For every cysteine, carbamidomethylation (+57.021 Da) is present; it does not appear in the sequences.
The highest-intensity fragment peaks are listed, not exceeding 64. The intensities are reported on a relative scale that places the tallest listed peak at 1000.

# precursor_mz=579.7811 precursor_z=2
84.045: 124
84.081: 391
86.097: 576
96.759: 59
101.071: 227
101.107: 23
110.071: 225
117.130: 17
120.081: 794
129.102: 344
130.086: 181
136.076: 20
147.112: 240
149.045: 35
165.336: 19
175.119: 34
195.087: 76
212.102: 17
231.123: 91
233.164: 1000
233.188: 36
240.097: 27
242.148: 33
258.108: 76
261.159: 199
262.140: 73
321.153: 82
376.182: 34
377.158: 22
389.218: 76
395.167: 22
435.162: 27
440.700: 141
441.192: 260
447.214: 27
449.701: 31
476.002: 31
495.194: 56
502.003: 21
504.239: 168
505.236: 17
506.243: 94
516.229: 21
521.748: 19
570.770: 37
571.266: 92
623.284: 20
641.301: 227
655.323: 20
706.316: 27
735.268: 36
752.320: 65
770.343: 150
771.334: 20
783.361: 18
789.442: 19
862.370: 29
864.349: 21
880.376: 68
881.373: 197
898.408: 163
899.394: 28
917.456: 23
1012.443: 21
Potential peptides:
- FIQEHGANDK [99%]
Modifications: none | Explained intensity: 90% | Cleavages seen: 9 of 9 | From protein: AH domain-containing protein (TRIADDRAFT_2519, B3RR81) | Protein positions: 88-97
Explained peaks:
147.11: y1
262.14: y2
376.18: y3
447.21: y4
504.24: y5
641.30: y6
321.15: y6^2
770.34: y7
898.41: y8
449.70: y8^2
506.24: y9^2
261.16: b2
389.22: b3
655.32: b5
1012.44: b9
129.10: y1-18
130.09: y1-17
623.28: y6-18
752.32: y7-18
377.16: y7-17^2
880.38: y8-18
881.37: y8-17
441.19: y8-17^2
440.70: b8-17^2
233.16: a2
570.77: parent-18^2
571.27: parent-17^2
195.09: internal HG
240.10: internal QE-18
242.15: internal IQ
258.11: internal QE
395.17: internal QEH
84.05: E-18 immonium
84.08: K-17 immonium
86.10: L/I immonium
101.07: Q immonium
101.11: K immonium
110.07: H immonium
120.08: F immonium

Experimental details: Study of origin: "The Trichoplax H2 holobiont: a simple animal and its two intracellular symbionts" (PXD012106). The analysed material came from Trichoplax sp. H2. Conditions of this sample: material: whole animals. Proteins were subjected to digestion with trypsin. The mass spectrometer used was Q Exactive, with HCD as the fragmentation method.